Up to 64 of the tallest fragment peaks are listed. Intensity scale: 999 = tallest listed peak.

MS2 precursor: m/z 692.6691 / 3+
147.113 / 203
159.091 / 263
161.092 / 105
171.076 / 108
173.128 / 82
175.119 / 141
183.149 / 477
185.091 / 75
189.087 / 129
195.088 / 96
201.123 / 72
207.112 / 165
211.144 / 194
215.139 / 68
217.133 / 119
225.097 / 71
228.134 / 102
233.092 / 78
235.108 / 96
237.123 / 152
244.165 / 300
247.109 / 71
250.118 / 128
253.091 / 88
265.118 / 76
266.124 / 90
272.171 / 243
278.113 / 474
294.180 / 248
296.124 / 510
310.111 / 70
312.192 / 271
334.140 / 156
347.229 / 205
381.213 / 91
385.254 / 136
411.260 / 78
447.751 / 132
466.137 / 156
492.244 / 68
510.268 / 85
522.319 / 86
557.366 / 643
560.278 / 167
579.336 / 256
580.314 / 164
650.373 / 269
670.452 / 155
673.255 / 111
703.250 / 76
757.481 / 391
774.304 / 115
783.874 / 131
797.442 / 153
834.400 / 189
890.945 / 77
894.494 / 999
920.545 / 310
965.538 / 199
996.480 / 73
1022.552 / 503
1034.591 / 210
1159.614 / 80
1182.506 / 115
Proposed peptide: [-17.0265]-QSPLTYEDHGAPFAGHLPR, almost certain, 99%
Molecular formula: C94H134N26O28; Calculated mass: 2074.9861 Da; Share of listed intensity explained: 59%; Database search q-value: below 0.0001; Organism: Homo sapiens; Observed mass: 2074.985 Da
Annotation:
147.113 / 203 <?>
159.091 / 263 <?>
161.092 / 105 <?>
171.076 / 108 <a2>
173.128 / 82 <?>
175.119 / 141 <y1>
183.149 / 477 <int(PL-CO)>
185.091 / 75 <int(SP)>
189.087 / 129 <?>
195.088 / 96 <int(HG)>
201.123 / 72 <?>
207.112 / 165 <?>
211.144 / 194 <int(PL)>
215.139 / 68 <int(LT)>
217.133 / 119 <?>
225.097 / 71 <int(DH-CO)>
228.134 / 102 <?>
233.092 / 78 <?>
235.108 / 96 <?>
237.123 / 152 <int(TY-CO)>
244.165 / 300 <?>
247.109 / 71 <int(TY-H2O)>
250.118 / 128 <?>
253.091 / 88 <int(DH)>
265.118 / 76 <int(TY)>
266.124 / 90 <int(HGA)>
272.171 / 243 <y2>
278.113 / 474 <b3-H2O>
294.180 / 248 <int(PLT-H2O)>
296.124 / 510 <b3>
310.111 / 70 <?>
312.192 / 271 <int(PLT)>
334.140 / 156 <?>
347.229 / 205 <?>
381.213 / 91 <?>
385.254 / 136 <y3>
411.260 / 78 <?>
447.751 / 132 <y8^2>
466.137 / 156 <?>
492.244 / 68 <b5-H2O>
510.268 / 85 <?>
522.319 / 86 <y4>
557.366 / 643 <?>
560.278 / 167 <?>
579.336 / 256 <y5>
580.314 / 164 <y11^2>
650.373 / 269 <y6>
670.452 / 155 <?>
673.255 / 111 <?>
703.250 / 76 <?>
757.481 / 391 <?>
774.304 / 115 <?>
783.874 / 131 <y14^2>
797.442 / 153 <y7>
834.400 / 189 <y15^2>
890.945 / 77 <y16^2>
894.494 / 999 <y8>
920.545 / 310 <?>
965.538 / 199 <y9>
996.480 / 73 <?>
1022.552 / 503 <y10>
1034.591 / 210 <?>
1159.614 / 80 <y11>
1182.506 / 115 <b11>

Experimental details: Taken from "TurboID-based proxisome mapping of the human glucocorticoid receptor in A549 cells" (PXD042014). Sample source (organism): Homo sapiens. Conditions of this sample: strain: A549; material: cells; extract: streptavidin pull-down of biotinylated proteins. The digestion used trypsin. Spectra from Q Exactive HF, fragmentation method HCD.